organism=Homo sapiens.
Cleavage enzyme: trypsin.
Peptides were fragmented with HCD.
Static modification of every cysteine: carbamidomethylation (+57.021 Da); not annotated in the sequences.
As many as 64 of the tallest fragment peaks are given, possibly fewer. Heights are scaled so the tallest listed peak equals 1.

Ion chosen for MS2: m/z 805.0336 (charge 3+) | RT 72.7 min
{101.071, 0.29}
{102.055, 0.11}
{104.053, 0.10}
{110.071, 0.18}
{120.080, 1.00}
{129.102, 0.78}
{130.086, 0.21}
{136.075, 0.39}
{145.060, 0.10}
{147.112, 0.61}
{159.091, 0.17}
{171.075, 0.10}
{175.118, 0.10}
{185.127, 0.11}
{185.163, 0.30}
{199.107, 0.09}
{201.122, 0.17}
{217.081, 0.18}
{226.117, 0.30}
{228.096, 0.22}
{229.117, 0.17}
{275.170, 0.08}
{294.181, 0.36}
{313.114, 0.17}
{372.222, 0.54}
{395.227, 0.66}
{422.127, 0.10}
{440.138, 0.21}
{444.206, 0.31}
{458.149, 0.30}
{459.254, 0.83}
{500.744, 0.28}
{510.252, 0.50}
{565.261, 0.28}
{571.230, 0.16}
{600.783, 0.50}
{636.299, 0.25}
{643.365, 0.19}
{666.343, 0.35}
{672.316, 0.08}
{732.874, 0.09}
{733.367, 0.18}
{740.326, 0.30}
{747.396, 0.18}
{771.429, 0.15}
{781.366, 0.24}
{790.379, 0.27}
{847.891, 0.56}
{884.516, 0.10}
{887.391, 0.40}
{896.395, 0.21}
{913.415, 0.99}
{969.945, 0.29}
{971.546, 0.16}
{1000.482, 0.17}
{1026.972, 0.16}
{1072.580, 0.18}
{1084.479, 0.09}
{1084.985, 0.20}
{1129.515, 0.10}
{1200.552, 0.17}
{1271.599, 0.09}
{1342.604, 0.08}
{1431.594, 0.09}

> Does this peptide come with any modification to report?
Yes, it bears deamidation on N19.

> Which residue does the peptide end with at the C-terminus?
Lysine, K.

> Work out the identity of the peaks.
147.112 (y1 +K); 294.181 (y2 +F); 395.227 (y3 +T); 510.252 (y4 +N[Deamidated]); 666.343 (y6 +GV); 781.366 (y7 +D); 896.395 (y8 +D); 732.874 (y13 2+); 790.379 (y14 2+ +D); 847.891 (y15 2+ +D); 913.415 (y16 2+ +M); 969.945 (y17 2+ +L); 1026.972 (y18 2+ +N); 1084.479 (y19 2+ +D); 145.060 (b2 +GS); 129.102 (y1-H2O); 130.086 (y1-NH3); 228.096 (b3-H2O); 458.149 (b5-NH3); 571.230 (b6-NH3); 201.122 (int DI-CO); 217.081 (int TD); 229.117 (int DI); 444.206 (int TDNL); 102.055 (immonium E); 104.053 (immonium M); 120.080 (immonium F); 1084.985 (y19 2+ isotope)

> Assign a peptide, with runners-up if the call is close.
GSTDNLMDDIERAVDDGVN[Deamidated]TFK (99%)

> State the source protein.
T-complex protein 1 subunit theta (CCT8, P50990), residues 379 to 400.

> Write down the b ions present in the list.
b2.

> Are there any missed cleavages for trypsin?
Total missed: 1 (after R12).

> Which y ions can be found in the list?
y1, y2, y3, y4, y6, y7, y8, y13, y14, y15, y16, y17, y18 and y19.